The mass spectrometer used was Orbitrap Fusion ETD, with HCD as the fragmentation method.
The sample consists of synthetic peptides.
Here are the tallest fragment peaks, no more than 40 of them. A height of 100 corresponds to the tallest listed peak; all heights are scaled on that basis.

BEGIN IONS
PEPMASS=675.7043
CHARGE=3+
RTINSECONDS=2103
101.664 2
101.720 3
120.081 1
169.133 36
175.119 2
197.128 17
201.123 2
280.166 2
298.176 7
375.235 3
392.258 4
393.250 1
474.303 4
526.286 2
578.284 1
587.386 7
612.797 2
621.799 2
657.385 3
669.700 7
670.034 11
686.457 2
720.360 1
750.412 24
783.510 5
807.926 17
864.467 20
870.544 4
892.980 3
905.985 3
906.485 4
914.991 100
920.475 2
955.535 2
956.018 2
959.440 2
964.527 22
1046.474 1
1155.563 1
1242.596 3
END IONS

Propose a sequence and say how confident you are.
PVTLDGERSAESPVLVVTR
Probability correct: 99%
Could also be: nothing close

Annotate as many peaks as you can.
y17^2 = 914.991; a2 = 169.133; y14^2 = 750.412; y18^2 = 964.527; y16^2 = 864.467; y15^2 = 807.926; b2 = 197.128; precursor-NH3^3 = 670.034; b3 = 298.176; precursor-H2O^3 = 669.700; y5 = 587.386; y7 = 783.510; y4 = 474.303; y17-NH3^2 = 906.485; y8 = 870.544; y7^2 = 392.258; y12^2 = 657.385; y17-H2O^2 = 905.985; y3 = 375.235; b12 = 1242.596; y1 = 175.119; y18-NH3^2 = 956.018; y6 = 686.457; b12^2 = 621.799; int(VT) = 201.123; b5 = 526.286; b3-H2O = 280.166; b12-H2O^2 = 612.797; b11^2 = 578.284; b11 = 1155.563; b4-H2O = 393.250

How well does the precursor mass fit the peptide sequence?
Theory gives m/z 675.7040; the error is then +0.4 ppm.